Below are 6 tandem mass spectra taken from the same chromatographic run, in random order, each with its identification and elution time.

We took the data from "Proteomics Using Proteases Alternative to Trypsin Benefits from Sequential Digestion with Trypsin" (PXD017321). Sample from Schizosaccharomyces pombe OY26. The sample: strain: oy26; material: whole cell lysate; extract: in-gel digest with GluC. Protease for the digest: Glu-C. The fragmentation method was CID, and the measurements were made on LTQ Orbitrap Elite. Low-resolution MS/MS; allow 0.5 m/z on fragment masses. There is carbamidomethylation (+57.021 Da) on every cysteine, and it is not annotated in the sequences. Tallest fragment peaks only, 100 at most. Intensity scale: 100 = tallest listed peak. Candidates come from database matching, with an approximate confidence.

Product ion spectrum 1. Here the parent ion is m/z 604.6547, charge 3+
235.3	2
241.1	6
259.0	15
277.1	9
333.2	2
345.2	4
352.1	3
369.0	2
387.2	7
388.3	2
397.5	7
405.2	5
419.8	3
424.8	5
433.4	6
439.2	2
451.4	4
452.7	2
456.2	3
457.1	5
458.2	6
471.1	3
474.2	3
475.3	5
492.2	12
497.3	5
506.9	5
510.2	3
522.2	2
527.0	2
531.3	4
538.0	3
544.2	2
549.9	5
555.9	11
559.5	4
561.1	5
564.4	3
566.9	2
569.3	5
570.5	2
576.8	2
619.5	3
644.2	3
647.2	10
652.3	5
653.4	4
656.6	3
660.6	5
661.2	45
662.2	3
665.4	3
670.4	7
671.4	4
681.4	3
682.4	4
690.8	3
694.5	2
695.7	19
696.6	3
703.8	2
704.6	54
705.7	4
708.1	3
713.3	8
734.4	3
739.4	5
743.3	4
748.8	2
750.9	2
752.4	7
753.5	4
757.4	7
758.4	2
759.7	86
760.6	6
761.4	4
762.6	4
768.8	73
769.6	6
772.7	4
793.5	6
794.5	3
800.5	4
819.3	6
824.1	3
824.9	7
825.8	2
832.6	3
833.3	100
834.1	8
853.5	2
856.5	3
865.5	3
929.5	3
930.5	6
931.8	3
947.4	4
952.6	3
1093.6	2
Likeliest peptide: LTHVLTSLGERLSQEE
Probability correct: 99%
Fragment matches: 259.0 y2-18; 277.1 y2; 352.1 b3; 405.2 y3; 451.4 b4; 492.2 y4; 555.9 b15(3+); 564.4 b5; 647.2 b6-18; 661.2 b12(2+); 665.4 b6; 695.7 b13-18(2+); 704.6 b13(2+); 752.4 b7; 753.5 b7 13C; 759.7 b14-18(2+); 768.8 b14(2+); 833.3 b15(2+); 865.5 b8; 947.4 y8
RT: 77.8 min

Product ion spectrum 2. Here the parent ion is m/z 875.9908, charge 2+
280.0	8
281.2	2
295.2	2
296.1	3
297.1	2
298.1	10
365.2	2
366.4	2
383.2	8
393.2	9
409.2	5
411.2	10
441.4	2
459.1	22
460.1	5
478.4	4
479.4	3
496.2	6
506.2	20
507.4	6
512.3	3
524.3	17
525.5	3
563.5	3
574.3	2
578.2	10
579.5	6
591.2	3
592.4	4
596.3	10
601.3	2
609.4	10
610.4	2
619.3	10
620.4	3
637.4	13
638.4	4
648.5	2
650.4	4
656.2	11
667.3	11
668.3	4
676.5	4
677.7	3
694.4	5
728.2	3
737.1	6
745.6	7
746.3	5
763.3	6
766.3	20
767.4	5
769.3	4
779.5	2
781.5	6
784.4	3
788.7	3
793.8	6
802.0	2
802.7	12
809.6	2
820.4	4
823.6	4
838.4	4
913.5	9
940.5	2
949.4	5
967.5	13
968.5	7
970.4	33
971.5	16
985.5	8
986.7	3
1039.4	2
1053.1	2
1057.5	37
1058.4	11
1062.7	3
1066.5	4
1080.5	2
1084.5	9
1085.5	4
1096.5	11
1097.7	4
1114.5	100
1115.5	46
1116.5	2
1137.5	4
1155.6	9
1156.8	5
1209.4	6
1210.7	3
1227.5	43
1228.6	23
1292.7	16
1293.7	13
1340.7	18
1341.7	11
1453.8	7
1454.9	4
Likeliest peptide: PSILLLGSGFVAHPTLE
Probability correct: 99%
Fragment matches: 280.0 b3-18; 298.1 b3; 383.2 a4; 393.2 b4-18; 411.2 b4; 459.1 y4; 460.1 y4 13C; 496.2 a5; 506.2 b5-18; 507.4 b5-18 13C; 524.3 b5; 525.5 b5 13C; 578.2 y5-18; 596.3 y5; 609.4 a6; 619.3 b6-18; 620.4 b6-18 13C; 637.4 b6; 638.4 b6 13C; 667.3 y6; 668.3 y6 13C; 676.5 b7-18; 694.4 b7; 763.3 b8-18; 766.3 y7; 767.4 y7 13C; 781.5 b8; 802.7 b16(2+); 820.4 b9-18; 838.4 b9; 913.5 y8; 967.5 b10-18; 968.5 b10-18 13C; 970.4 y9; 971.5 y9 13C; 985.5 b10; 1039.4 y10-18; 1057.5 y10; 1058.4 y10 13C; 1066.5 b11-18; 1084.5 b11; 1085.5 b11 13C; 1096.5 y11-18; 1114.5 y11; 1115.5 y11 13C; 1137.5 b12-18; 1155.6 b12; 1156.8 b12 13C; 1227.5 y12; 1228.6 y12 13C; 1292.7 b13; 1293.7 b13 13C; 1340.7 y13; 1341.7 y13 13C; 1453.8 y14; 1454.9 y14 13C
RT: 115.3 min

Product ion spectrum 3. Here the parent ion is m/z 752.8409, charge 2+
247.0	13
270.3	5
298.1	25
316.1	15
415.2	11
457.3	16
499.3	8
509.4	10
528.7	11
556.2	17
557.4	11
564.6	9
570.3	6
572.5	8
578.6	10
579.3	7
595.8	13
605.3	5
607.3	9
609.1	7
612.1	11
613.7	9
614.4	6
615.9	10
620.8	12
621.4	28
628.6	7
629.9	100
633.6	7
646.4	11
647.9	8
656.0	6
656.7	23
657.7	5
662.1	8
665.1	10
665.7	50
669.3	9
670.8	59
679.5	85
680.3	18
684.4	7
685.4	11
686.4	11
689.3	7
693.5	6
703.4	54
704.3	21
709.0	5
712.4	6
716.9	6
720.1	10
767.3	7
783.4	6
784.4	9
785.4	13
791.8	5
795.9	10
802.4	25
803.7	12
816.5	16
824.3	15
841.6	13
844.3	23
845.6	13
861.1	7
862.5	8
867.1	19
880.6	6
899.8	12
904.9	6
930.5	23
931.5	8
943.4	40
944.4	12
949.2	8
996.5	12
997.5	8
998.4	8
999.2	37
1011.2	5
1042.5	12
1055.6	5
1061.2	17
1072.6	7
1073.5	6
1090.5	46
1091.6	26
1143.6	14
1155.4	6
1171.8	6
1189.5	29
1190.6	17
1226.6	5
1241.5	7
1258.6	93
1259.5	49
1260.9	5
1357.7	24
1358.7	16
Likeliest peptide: DSIVCNIGHFDVE
Probability correct: 99%
Fragment matches: 247.0 y2; 298.1 b3-18; 316.1 b3; 415.2 b4; 509.4 y4; 629.9 b11(2+); 646.4 y5; 679.5 b12(2+); 689.3 b6; 703.4 y6; 704.3 y6 13C; 784.4 b7-18; 785.4 b7-17; 802.4 b7; 816.5 y7; 930.5 y8; 931.5 y8 13C; 996.5 b9; 997.5 b9 13C; 1072.6 y9-18; 1090.5 y9; 1091.6 y9 13C; 1143.6 b10; 1189.5 y10; 1190.6 y10 13C; 1241.5 b11-17; 1258.6 b11; 1259.5 b11 13C; 1357.7 b12; 1358.7 b12 13C
RT: 99.1 min

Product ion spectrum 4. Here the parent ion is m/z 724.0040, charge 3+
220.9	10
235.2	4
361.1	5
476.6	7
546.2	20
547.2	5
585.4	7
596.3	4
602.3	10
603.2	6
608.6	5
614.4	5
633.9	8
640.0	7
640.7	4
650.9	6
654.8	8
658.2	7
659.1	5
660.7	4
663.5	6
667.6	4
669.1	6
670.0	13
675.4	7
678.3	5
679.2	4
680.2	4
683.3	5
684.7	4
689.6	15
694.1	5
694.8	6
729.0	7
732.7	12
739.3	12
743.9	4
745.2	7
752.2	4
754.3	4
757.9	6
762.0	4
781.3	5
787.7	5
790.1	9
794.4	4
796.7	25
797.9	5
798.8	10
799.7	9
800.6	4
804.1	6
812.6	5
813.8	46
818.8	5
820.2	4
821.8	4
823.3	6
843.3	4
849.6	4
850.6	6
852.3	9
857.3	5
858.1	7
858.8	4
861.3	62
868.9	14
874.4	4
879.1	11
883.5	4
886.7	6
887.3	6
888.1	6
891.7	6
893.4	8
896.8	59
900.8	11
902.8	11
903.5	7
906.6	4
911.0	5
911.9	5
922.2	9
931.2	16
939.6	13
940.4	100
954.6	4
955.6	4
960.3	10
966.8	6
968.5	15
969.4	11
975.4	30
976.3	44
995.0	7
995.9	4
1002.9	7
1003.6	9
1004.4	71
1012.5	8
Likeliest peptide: YGASAEDVARVCHAHPTLSE
Probability correct: 99%
Fragment matches: 220.9 b2; 235.2 y2; 546.2 y5; 547.2 y5 13C; 670.0 y19(3+); 683.3 y6; 689.6 y12(2+); 739.3 y13(2+); 754.3 y7; 796.7 y14(2+); 861.3 b16(2+) or y15(2+); 896.8 y16(2+); 940.4 y17(2+); 968.5 b18(2+); 975.4 y18(2+); 1004.4 y19(2+)
RT: 62.8 min

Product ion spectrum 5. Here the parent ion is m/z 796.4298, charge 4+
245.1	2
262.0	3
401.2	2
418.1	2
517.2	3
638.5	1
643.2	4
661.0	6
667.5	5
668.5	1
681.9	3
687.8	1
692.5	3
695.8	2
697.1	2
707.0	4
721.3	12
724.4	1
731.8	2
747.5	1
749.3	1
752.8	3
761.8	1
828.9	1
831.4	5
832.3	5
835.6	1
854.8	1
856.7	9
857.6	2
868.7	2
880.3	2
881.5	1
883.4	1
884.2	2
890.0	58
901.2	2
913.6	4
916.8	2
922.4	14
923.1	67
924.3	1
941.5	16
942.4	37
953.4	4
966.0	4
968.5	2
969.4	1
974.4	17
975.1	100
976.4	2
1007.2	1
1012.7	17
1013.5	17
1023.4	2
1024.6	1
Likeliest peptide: TASAHLKGGAKRVIISAPSKDAPM(+15.99)YVVGVNE
Probability correct: 98%
Fragment matches: 262.0 y2; 517.2 y5; 692.5 b7-17; 695.8 b14(2+); 721.3 y20(3+); 856.7 b25(3+); 890.0 b26(3+); 941.5 b28(3+); 953.4 y18(2+); 1012.7 b30(3+); 1023.4 y9
RT: 62.2 min

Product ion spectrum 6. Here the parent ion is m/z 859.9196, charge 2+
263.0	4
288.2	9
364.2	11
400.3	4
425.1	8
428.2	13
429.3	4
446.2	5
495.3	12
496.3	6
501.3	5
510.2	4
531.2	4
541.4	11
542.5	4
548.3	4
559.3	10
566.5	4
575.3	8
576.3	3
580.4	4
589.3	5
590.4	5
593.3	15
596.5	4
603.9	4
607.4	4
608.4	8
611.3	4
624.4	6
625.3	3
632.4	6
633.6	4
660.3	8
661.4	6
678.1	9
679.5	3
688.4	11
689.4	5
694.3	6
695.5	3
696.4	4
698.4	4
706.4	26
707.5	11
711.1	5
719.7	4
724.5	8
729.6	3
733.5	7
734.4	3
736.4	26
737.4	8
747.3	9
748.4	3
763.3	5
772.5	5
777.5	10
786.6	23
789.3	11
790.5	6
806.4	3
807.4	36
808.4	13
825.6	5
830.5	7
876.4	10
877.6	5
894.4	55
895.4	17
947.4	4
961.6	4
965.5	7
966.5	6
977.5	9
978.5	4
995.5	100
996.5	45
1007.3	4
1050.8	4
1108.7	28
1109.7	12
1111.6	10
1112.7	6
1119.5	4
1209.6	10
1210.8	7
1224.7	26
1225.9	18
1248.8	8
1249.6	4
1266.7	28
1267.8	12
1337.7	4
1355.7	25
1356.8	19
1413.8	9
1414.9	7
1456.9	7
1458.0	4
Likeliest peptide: FSAFGTITSAKIMTDE
Probability correct: 99%
Fragment matches: 263.0 y2; 288.2 b3-18; 364.2 y3; 495.3 y4; 510.2 b5; 590.4 y5-18; 593.3 b6-18; 608.4 y5; 611.3 b6; 696.4 a7; 706.4 b7-18; 724.5 b7; 736.4 y6; 737.4 y6 13C; 777.5 y15-18(2+) or b15-18(2+); 786.6 y15(2+) or b15(2+); 807.4 y7; 808.4 y7 13C; 825.6 b8; 876.4 y8-18; 894.4 y8; 895.4 y8 13C; 965.5 b10-18; 966.5 b10-18 13C; 977.5 y9-18; 995.5 y9; 996.5 y9 13C; 1108.7 y10; 1109.7 y10 13C; 1111.6 b11; 1112.7 b11 13C; 1209.6 y11; 1224.7 b12; 1225.9 b12 13C; 1266.7 y12; 1267.8 y12 13C; 1337.7 b13-18; 1355.7 b13; 1356.8 b13 13C; 1413.8 y13; 1414.9 y13 13C; 1456.9 b14; 1458.0 b14 13C
RT: 98.3 min